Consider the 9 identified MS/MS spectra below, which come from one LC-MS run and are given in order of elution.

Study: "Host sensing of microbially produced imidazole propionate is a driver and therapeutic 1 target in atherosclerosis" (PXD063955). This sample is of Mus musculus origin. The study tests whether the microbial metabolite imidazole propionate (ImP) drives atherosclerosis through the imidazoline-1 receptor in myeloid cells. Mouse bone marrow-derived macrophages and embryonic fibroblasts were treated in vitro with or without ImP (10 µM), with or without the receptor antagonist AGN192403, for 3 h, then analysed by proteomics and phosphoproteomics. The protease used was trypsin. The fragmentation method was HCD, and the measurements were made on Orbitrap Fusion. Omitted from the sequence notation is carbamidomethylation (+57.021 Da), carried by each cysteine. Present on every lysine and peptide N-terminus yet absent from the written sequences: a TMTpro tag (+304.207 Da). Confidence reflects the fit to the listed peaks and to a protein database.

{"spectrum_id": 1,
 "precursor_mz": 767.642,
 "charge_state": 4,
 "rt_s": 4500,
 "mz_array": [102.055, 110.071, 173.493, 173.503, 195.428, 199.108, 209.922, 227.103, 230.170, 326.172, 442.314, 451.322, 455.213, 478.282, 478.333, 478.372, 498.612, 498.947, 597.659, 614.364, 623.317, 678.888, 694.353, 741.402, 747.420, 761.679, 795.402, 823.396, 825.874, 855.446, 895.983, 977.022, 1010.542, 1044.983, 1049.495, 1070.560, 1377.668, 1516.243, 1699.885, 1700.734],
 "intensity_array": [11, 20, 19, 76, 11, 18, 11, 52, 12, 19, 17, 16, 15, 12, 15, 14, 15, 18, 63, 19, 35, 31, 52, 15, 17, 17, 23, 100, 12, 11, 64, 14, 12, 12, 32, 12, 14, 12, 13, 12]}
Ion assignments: 451.322 [y1] | 442.314 [y2++] | 614.364 [y6++] | 678.888 [y7++] | 747.420 [y8++] | 498.612 [y8+++] | 895.983 [y11++] | 597.659 [y11+++] | 623.317 [b3] | 694.353 [b4] | 823.396 [b5] | 1049.495 [b7] | 795.402 [a5] | 199.108 [internal-EP-CO] | 227.103 [internal-EP] | 326.172 [internal-PEV] | 455.213 [internal-EPEV] | 102.055 [imm E] | 110.071 [imm H] | 498.947 [y8+++ iso1]
Plausible peptides:
* SCAAEPEVEPEAHEGDGDKK (near certain)

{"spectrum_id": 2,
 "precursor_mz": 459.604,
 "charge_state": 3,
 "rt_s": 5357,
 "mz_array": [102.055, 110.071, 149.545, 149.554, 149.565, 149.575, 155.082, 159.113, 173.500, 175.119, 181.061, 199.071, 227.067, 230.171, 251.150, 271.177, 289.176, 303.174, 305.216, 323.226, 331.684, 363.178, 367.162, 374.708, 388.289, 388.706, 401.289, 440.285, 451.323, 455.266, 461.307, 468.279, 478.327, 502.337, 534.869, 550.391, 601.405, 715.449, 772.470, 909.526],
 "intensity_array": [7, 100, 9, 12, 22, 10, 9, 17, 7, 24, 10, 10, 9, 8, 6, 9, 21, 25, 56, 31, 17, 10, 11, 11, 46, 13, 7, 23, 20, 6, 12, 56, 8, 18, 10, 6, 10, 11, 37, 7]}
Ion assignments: 175.119 [y1] | 401.289 [y3] | 502.337 [y4] | 601.405 [y5] | 715.449 [y6] | 772.470 [y7] | 909.526 [y8] | 455.266 [y8++] | 468.279 [b1] | 303.174 [b2++] | 331.684 [b3++] | 388.706 [b4++] | 271.177 [y2-NH3] | 440.285 [a1] | 110.071 [imm H] | 305.216 [tag ion]
Plausible peptides:
* YHGNVTLLR (near certain)

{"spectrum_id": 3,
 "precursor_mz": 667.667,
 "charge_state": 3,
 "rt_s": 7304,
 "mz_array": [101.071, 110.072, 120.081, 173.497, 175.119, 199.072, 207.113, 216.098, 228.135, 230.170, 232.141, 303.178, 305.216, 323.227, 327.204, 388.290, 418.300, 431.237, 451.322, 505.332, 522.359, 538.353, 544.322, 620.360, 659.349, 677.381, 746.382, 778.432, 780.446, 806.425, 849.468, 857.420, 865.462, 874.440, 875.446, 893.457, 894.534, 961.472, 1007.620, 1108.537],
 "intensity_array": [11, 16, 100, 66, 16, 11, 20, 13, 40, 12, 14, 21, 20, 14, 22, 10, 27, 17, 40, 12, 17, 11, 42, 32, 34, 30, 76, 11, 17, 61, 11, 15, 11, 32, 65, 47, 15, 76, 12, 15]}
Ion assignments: 175.119 [y1] | 232.141 [y2] | 303.178 [y3] | 431.237 [y4] | 544.322 [y5] | 659.349 [y6] | 746.382 [y7] | 874.440 [y8] | 961.472 [y9] | 1108.537 [y10] | 418.300 [b1] | 505.332 [b2] | 620.360 [b3] | 677.381 [b4] | 806.425 [b5] | 893.457 [b6] | 857.420 [y8-NH3] | 875.446 [b6-H2O] | 778.432 [a5] | 865.462 [a6] | 216.098 [internal-SQ] | 101.071 [imm Q] | 120.081 [imm F] | 305.216 [tag ion]
Plausible peptides:
* LSDGESFSQSDLQAGR (near certain)

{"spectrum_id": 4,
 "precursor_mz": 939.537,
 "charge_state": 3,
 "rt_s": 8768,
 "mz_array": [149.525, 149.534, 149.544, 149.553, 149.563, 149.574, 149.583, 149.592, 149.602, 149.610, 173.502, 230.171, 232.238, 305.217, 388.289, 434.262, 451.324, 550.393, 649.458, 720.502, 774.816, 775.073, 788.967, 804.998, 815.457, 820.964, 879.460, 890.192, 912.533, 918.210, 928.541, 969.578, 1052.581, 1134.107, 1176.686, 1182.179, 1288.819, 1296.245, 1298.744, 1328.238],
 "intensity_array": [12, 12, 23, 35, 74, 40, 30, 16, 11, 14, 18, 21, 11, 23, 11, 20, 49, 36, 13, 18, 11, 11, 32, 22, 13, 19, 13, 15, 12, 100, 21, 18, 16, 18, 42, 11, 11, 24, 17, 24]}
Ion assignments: 451.324 [y1] | 550.393 [y2] | 649.458 [y3] | 720.502 [y4] | 1176.686 [y8] | 804.998 [y9++] | 969.578 [y12++] | 434.262 [b1] | 879.460 [b5] | 820.964 [b9++] | 1134.107 [b15++] | 815.457 [b5-CH4SO] | 928.541 [b6-CH4SO] | 918.210 [p-CH4SO+++] | 305.217 [tag ion]
Plausible peptides:
* EGM[+15.9949]QLISEKPETEAVVK (near certain)

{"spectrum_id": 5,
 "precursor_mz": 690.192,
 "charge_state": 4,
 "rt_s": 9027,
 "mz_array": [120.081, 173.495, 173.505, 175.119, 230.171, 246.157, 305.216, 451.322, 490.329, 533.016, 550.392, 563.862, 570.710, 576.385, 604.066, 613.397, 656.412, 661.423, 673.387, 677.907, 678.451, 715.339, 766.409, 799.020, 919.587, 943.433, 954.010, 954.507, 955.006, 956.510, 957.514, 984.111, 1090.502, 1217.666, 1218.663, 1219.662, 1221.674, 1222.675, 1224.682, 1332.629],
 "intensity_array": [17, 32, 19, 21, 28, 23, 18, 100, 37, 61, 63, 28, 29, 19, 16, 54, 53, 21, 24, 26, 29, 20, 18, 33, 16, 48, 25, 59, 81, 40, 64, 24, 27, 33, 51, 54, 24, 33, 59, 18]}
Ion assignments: 451.322 [y1] | 550.392 [y2] | 678.451 [y3] | 490.329 [b5+++] | 799.020 [b6++] | 533.016 [b6+++] | 570.710 [b7+++] | 919.587 [b8++] | 613.397 [b8+++] | 984.111 [b9++] | 656.412 [b9+++] | 661.423 [y3-NH3] | 305.216 [tag ion]
Plausible peptides:
* KKVEAQLQELQVK (near certain)
Further peaks fit a co-eluting peptide: KIEFPMPNEEAR/3 at m/z 690.38, with 175.119 [y1] | 246.157 [y2] | 715.339 [y6] | 943.433 [y8] | 1090.502 [y9] | 1332.629 [y11]

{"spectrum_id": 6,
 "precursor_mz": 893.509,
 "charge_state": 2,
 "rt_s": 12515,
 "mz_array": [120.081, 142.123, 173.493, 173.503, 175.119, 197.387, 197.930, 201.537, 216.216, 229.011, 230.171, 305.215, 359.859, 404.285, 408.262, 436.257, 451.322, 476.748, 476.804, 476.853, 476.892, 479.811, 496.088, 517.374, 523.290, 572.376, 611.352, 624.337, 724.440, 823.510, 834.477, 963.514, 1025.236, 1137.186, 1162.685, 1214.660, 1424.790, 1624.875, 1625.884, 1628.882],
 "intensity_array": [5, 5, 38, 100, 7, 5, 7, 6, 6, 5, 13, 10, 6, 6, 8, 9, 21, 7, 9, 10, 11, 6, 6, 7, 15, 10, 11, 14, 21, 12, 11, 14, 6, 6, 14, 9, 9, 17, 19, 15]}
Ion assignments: 451.322 [y1] | 611.352 [y2] | 724.440 [y3] | 823.510 [y4] | 1162.685 [y7] | 436.257 [b1] | 523.290 [b2] | 624.337 [b3] | 834.477 [b5] | 963.514 [b6] | 408.262 [a1] | 305.215 [tag ion]
Plausible peptides:
* MSTPIEVLCK (near certain)

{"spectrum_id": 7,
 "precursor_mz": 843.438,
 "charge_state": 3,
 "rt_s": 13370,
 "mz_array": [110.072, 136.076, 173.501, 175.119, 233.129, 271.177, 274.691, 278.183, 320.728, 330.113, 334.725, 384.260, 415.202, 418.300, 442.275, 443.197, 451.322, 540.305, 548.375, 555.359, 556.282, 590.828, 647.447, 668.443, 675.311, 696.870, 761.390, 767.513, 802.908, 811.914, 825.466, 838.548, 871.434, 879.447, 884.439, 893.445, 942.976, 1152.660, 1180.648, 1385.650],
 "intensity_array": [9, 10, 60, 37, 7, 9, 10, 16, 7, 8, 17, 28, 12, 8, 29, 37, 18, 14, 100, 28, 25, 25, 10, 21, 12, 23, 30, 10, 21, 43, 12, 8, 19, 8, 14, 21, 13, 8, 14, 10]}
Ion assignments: 675.311 [y6] | 871.434 [y8] | 442.275 [b1] | 555.359 [b2] | 278.183 [b2++] | 668.443 [b3] | 334.725 [b3++] | 767.513 [b4] | 384.260 [b4++] | 838.548 [b5] | 110.072 [imm H] | 136.076 [imm Y]
Plausible peptides:
* HIIVACEGNPYVPVHFDASV (very likely)

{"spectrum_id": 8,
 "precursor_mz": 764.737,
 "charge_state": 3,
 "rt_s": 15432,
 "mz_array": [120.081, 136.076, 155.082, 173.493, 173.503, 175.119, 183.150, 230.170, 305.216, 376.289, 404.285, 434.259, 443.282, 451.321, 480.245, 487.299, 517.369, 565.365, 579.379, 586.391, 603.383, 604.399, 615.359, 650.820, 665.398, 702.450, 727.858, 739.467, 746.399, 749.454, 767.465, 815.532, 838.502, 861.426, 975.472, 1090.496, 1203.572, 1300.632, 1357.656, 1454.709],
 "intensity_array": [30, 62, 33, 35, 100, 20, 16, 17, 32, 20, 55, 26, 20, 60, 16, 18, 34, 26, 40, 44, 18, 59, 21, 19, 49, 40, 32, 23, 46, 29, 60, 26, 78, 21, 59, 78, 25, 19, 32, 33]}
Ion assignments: 175.119 [y1] | 487.299 [y4] | 615.359 [y5] | 746.399 [y6] | 861.426 [y7] | 975.472 [y8] | 1090.496 [y9] | 1203.572 [y10] | 1300.632 [y11] | 650.820 [y11++] | 1357.656 [y12] | 1454.709 [y13] | 727.858 [y13++] | 404.285 [b1] | 517.369 [b2] | 604.399 [b3] | 767.465 [b4] | 838.502 [b5] | 586.391 [b3-H2O] | 749.454 [b4-H2O] | 376.289 [a1] | 739.467 [a4] | 155.082 [internal-PG] | 480.245 [internal-PGPLD] | 136.076 [imm Y] | 305.216 [tag ion]
Plausible peptides:
* VLSYAPGPLDNDMQQLAR (near certain)

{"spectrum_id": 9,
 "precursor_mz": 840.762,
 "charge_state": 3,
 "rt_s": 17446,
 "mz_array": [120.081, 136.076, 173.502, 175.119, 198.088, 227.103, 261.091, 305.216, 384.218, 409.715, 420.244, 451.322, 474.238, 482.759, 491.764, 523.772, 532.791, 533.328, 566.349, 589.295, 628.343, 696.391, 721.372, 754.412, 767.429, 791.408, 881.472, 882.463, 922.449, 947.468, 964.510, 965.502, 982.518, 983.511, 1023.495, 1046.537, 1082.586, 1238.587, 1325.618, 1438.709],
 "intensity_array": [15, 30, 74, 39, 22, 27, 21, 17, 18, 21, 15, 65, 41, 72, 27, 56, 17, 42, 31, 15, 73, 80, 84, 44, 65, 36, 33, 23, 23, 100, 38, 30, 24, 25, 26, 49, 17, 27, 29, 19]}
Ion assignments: 451.322 [y1] | 566.349 [y2] | 754.412 [y4] | 721.372 [b4] | 947.468 [b6] | 1046.537 [b7] | 120.081 [imm F] | 305.216 [tag ion]
Plausible peptides:
* ATEDPEVMELAFEGMDK (very likely)
Further peaks fit a co-eluting peptide: DLYANTVLSGGTTMYPGIADR/3 at m/z 840.43, with 175.119 [y1] | 533.328 [b2] | 628.343 [y6] | 696.391 [b3] | 767.429 [b4] | 791.408 [y7] | 881.472 [b5] | 922.449 [y8] | 982.518 [b6] | 1023.495 [y9] | 1238.587 [y12] | 1325.618 [y13] | 1438.709 [y14]